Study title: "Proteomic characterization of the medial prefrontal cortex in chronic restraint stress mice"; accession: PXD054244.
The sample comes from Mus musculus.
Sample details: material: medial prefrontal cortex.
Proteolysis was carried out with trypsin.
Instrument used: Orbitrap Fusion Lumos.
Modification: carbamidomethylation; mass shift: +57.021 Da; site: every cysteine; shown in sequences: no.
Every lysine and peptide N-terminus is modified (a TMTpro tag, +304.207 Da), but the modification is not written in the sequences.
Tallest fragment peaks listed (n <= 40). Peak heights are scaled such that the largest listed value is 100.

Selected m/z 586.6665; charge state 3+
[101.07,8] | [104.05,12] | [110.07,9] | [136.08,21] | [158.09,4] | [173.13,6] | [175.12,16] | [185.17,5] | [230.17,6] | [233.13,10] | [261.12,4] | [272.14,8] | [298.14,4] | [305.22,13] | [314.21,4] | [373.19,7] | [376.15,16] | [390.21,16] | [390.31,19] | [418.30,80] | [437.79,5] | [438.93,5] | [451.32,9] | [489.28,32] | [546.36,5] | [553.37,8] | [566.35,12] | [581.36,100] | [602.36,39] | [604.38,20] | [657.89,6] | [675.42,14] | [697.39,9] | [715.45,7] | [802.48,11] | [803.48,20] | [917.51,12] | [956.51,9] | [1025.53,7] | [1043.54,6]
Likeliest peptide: IYPYDSLIVTNR
Est. probability: 99%
Modified residues: only the fixed ones
Molecular formula: C75[13C]7H129N17[15N]2O23
Theoretical neutral mass: 1756.9684 Da
Precursor error: +5.3 ppm
Taxon: Mus musculus
Neutral mass: 1756.978 Da
Residues the ladder does not order: P3-Y4, T10-N11
Matched peaks: 175.12 = y1, 390.21 = y3, 489.28 = y4, 602.36 = y5, 715.45 = y6, 802.48 = y7, 917.51 = y8, 418.30 = b1, 581.36 = b2, 956.51 = b5, 1043.54 = b6, 158.09 = y1-NH3, 272.14 = y2-NH3, 373.19 = y3-NH3, 1025.53 = b6-H2O, 390.31 = a1, 553.37 = a2, 233.13 = YP-CO internal, 261.12 = YP internal, 314.21 = SLI internal, 376.15 = PYD internal, 136.08 = immonium Y, 305.22 = cleaved tag